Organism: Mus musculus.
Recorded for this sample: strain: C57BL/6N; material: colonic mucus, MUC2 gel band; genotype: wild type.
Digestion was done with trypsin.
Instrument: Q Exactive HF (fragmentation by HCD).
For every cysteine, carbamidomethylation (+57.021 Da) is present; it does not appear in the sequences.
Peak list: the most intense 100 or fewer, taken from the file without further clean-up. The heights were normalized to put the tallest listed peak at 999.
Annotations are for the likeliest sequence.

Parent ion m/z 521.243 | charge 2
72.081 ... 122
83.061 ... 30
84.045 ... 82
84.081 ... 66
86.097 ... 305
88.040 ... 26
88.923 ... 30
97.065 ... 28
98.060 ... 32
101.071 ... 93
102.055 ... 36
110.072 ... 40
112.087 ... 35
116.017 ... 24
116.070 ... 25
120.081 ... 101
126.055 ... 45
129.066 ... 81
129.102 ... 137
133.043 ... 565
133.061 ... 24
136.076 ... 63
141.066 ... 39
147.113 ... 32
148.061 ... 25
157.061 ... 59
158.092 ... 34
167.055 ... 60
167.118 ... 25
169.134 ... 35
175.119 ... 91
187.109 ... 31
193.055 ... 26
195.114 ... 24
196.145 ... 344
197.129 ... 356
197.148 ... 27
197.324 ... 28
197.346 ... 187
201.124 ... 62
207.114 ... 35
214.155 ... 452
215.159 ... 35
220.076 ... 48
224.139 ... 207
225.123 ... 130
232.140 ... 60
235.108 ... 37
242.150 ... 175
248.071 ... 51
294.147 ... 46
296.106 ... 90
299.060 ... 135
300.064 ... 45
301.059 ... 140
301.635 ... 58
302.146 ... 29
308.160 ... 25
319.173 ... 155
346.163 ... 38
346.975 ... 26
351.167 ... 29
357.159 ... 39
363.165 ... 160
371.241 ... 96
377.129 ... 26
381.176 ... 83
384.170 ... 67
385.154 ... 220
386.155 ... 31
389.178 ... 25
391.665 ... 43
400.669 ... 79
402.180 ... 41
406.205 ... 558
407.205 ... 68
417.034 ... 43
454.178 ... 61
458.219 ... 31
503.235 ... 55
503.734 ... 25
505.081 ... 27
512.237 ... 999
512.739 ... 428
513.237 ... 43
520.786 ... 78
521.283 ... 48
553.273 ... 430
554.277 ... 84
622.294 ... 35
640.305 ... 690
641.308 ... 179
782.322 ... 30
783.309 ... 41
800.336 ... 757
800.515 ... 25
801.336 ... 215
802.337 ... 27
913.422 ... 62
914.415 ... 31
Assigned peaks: 175.119 [y1 +R]; 232.140 [y2 +G]; 319.173 [y3 +S]; 406.205 [y4 +S]; 553.273 [y5 +F]; 640.305 [y6 +S]; 800.336 [y7 +C]; 400.669 [y7++]; 913.422 [y8 +L]; 242.150 [b2 +QL]; 402.180 [b3 +C]; 158.092 [y1-NH3]; 302.146 [y3-NH3]; 389.178 [y4-NH3]; 622.294 [y6-H2O]; 782.322 [y7-H2O]; 783.309 [y7-NH3]; 391.665 [y7-H2O++]; 224.139 [b2-H2O]; 225.123 [b2-NH3]; 384.170 [b3-H2O]; 385.154 [b3-NH3]; 101.071 [a1]; 214.155 [a2]; 512.237 [precursor-H2O++]; 207.114 [int SF-CO]; 220.076 [int CS-CO]; 235.108 [int SF]; 248.071 [int CS]; 84.045 [imm. Q-NH3]; 86.097 [imm. L/I]; 112.087 [imm. R-NH3]; 120.081 [imm. F]; 133.043 [imm. C(cam)]; 215.159 [a2 13C]; 386.155 [b3-NH3 13C]; 407.205 [y4 13C]; 512.739 [precursor-H2O++ 13C]; 513.237 [precursor-H2O++ 13C2]; 554.277 [y5 13C]; 641.308 [y6 13C]; 801.336 [y7 13C]; 802.337 [y7 13C2]
Peptide matches:
1. QLCSFSSGR - firm, 99%
Elemental formula: C42H68N14O15S
Calculated monoisotopic mass: 1040.4709 Da
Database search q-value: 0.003
Organism: Mus musculus